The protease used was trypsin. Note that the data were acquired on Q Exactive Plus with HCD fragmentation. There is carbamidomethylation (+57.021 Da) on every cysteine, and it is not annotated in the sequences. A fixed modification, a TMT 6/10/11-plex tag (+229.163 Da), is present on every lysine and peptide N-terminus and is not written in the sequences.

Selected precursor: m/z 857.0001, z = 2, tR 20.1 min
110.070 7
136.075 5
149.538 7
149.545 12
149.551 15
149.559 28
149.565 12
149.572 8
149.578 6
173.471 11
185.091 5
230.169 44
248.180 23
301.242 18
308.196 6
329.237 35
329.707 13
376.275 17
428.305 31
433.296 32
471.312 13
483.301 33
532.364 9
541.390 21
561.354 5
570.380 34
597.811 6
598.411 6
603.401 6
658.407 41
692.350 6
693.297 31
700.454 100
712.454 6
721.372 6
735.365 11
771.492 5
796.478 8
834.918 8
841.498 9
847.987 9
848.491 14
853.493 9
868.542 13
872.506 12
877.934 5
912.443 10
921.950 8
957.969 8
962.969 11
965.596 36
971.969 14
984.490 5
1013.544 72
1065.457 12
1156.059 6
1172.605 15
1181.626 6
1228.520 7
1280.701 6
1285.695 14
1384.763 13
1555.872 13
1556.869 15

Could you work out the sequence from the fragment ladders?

The precursor's neutral mass is 1711.986 Da, given m/z 857.0001 and charge 2+.

Stepping through the y ions from the C-terminus, beginning from water plus a proton (19.018):
y1 376.275: +357.257 = K(+229.16)
y2 433.296: +57.021 = G
y3 532.364: +99.068 = V
y4 603.401: +71.037 = A
y5 700.454: +97.053 = P
y7 872.506: +172.052 = a mass that would fit D + G
y? 1172.605: +300.099 = an unassigned stretch
y? 1285.695: +113.090 = L/I
y? 1384.763: +99.068 = V
Remaining mass between the last y ion and MH+: 328.23 = V with the terminal +229.16

b ladder (N-terminus first), start = proton (1.007):
b1 329.237: +328.230 = V with the terminal +229.16
b2 428.305: +99.068 = V
b3 541.390: +113.085 = L/I
b4 598.411: +57.021 = G
b5 712.454: +114.043 = N
b6 841.498: +129.044 = E
b8 1013.544: +172.046 = a mass that would fit D + G
b10 1181.626: +168.082 = a mass that would fit A + P
b11 1280.701: +99.075 = V
Last b ion to MH+ minus water: 414.28 = a mass that would fit G + K(+229.16)

So far the sequence reads VVLGNE(172.046 Da)PAVGK, with masses in place of the unread parts. Any L could be I.

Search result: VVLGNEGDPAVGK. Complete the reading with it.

172.046: GD, 172.048 by calculation
Peptide mass: 1711.987 Da (calculated).

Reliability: 0.99
Identified fragments: y_5 at 700.454, b_8 at 1013.544, cleaved tag at 230.169, b_1 at 329.237, y_2 at 433.296, b_2 at 428.305, b_3 at 541.390, a_1 at 301.242, y_1 at 376.275, y_10 at 1172.605, p-NH3^2 at 848.491, y_11 at 1285.695, y_12 at 1384.763, y_7 at 872.506, p-H2O^2 at 847.987, y_3 at 532.364, b_6 at 841.498, b_5 at 712.454, b_11 at 1280.701, b_10 at 1181.626, y_4 at 603.401, b_4 at 598.411